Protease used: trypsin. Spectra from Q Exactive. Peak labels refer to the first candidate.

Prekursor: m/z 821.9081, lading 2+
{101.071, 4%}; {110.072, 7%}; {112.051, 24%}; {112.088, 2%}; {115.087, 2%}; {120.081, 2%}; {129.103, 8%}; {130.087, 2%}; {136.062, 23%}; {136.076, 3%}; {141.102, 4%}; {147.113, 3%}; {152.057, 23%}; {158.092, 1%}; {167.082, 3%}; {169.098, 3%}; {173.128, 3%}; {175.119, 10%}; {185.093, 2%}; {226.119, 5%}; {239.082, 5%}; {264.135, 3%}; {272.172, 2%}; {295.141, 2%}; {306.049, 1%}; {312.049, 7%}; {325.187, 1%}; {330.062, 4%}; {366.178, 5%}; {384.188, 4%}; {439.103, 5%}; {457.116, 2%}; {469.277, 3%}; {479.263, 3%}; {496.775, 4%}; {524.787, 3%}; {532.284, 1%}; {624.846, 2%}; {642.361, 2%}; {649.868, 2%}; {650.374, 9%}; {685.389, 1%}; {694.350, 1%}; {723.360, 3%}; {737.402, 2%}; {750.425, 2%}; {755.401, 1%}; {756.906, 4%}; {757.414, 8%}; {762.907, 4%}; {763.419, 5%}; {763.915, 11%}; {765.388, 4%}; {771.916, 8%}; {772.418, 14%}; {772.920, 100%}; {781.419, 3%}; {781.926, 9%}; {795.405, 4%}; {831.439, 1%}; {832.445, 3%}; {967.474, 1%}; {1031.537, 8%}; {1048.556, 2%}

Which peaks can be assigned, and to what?
175.119,y1 +R
532.284,y5
169.098,b2 +AP
384.188,b4 +QS
750.425,b7 +IPR
158.092,y1-NH3
795.405,y8-H3PO4
1048.556,y10-H3PO4
524.787,y10-H3PO4(2+)
624.846,y12-H3PO4(2+)
737.402,y14-H3PO4(2+)
366.178,b4-H2O
479.263,b5-H2O
141.102,a2
772.920,precursor-H3PO4(2+)
101.071,imm(Q)
112.088,imm(R-NH3)

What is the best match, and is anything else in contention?
APQSIPRPPS[Phospho]AQASR (98%)

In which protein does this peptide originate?
Inner centromere protein ARK-binding domain-containing protein (NCU05211, Q7S9C3), residues 1034 to 1048.